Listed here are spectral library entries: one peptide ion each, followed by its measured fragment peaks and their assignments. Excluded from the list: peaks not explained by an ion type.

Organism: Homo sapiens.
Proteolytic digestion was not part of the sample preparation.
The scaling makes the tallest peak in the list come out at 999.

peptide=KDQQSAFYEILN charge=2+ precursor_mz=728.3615
1210.575 <472> <b10>
1097.490 <999> <b9>
968.452 <220> <b8>
805.387 <249> <b7>
788.355 <61> <b7-NH3>
658.316 <80> <b6>
640.306 <38> <b6-H2O>
549.253 <95> <b9++>
476.210 <37> <b8-NH3++>
293.113 <65> <int(YE)>
246.145 <186> <y2>
229.118 <63> <y2-NH3>
227.175 <37> <int(IL)>
199.180 <28> <int(IL-CO)>
136.076 <131> <Y immonium>
133.061 <170> <y1>
120.080 <77> <F immonium>
Confidence: 0.99

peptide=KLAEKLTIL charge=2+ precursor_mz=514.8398
1028.673 <999> <precursor>
900.579 <132> <y8>
897.578 <140> <b8>
879.564 <126> <b8-H2O>
869.583 <624> <a8>
787.496 <284> <y7>
784.494 <179> <b7>
769.483 <178> <y7-H2O>
766.481 <90> <b7-H2O>
683.443 <131> <b6>
570.362 <73> <b5>
442.267 <146> <b4>
245.186 <146> <y2>
242.186 <115> <b2>
132.102 <214> <y1>
Confidence: 0.99

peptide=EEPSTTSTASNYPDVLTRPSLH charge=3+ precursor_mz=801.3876
1757.886 <320> <y16>
1498.769 <242> <y13>
1134.633 <999> <y10>
1024.024 <78> <y19++>
835.929 <108> <y15++>
823.484 <82> <y7>
710.391 <82> <y6>
461.776 <88> <y8++>
453.253 <87> <y4>
259.093 <102> <b2>
241.082 <49> <b2-H2O>
231.098 <93> <a2>
185.093 <56> <int(PS)>
157.097 <35> <int(PS-CO)>
156.077 <151> <y1>
136.076 <107> <Y immonium>
Confidence: 0.99